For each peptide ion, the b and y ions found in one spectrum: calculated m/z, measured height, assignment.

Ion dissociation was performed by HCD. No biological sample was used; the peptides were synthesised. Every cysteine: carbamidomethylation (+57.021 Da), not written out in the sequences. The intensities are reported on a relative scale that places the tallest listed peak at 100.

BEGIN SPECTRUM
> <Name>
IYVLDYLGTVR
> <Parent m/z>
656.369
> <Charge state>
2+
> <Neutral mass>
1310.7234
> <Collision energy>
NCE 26
peak_mz	intensity	assignment
1198.647	12.0	y10
1035.583	96.0	y9
937.503	33.0	b8
936.515	95.0	y8
880.482	2.0	b7
823.431	72.0	y7
767.397	6.0	b6
708.404	29.0	y6
604.334	6.0	b5
599.827	3.0	y10^2
545.341	18.0	y5
518.295	3.0	y9^2
489.307	4.0	b4
432.257	27.0	y4
376.223	45.0	b3
375.235	4.0	y3
277.155	100.0	b2
274.187	2.0	y2
175.119	3.0	y1
END SPECTRUM

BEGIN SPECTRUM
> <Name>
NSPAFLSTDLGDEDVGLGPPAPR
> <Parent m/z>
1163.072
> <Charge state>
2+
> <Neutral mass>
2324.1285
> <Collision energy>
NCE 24
peak_mz	intensity	assignment
1808.902	14.0	y18
1695.818	42.0	y17
1608.786	21.0	y16
1507.739	17.0	y15
1392.712	27.0	y14
1347.606	9.0	b13
1279.628	56.0	y13
1222.606	9.0	y12
1107.579	11.0	y11
1106.050	11.0	y22^2
1062.534	100.0	y21^2
978.537	13.0	y10
933.431	8.0	b9
863.510	11.0	y9
764.441	24.0	y8
630.325	25.0	b6
594.336	61.0	y6
537.314	39.0	y5
517.241	22.0	b5
370.172	8.0	b4
272.172	21.0	y2
END SPECTRUM

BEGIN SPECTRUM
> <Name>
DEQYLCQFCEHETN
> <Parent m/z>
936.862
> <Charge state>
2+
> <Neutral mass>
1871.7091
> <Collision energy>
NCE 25
peak_mz	intensity	assignment
1500.588	7.0	y11
1337.525	32.0	y10
1224.441	72.0	y9
1084.440	7.0	b8
1064.410	26.0	y8
814.827	18.0	y12^2
809.313	12.0	b6
789.283	34.0	y6
750.798	10.0	y11^2
649.283	38.0	b5
629.253	12.0	y5
612.724	4.0	y9^2
536.199	83.0	b4
500.210	18.0	y4
373.135	100.0	b3
245.077	29.0	b2
133.061	5.0	y1
END SPECTRUM

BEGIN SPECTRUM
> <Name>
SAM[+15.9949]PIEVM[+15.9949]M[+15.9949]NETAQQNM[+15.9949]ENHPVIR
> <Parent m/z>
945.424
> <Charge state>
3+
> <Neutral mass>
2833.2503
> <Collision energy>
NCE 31
peak_mz	intensity	assignment
1553.749	6.0	y13
1452.701	7.0	y12
1381.664	10.0	y11
1265.080	11.0	y21^2
1253.606	10.0	y10
1216.554	7.0	y20^2
1160.012	7.0	y19^2
1125.547	12.0	y9
1095.490	6.0	y18^2
1045.956	8.0	y17^2
1011.504	8.0	y8
898.921	4.0	y15^2
864.469	13.0	y7
777.378	5.0	y13^2
735.426	16.0	y6
691.336	5.0	y11^2
645.291	4.0	b6
627.306	4.0	y10^2
621.383	22.0	y5
516.249	6.0	b5
484.324	100.0	y4
403.165	4.0	b4
387.271	5.0	y3
306.112	34.0	b3
288.203	9.0	y2
175.119	35.0	y1
159.076	20.0	b2
END SPECTRUM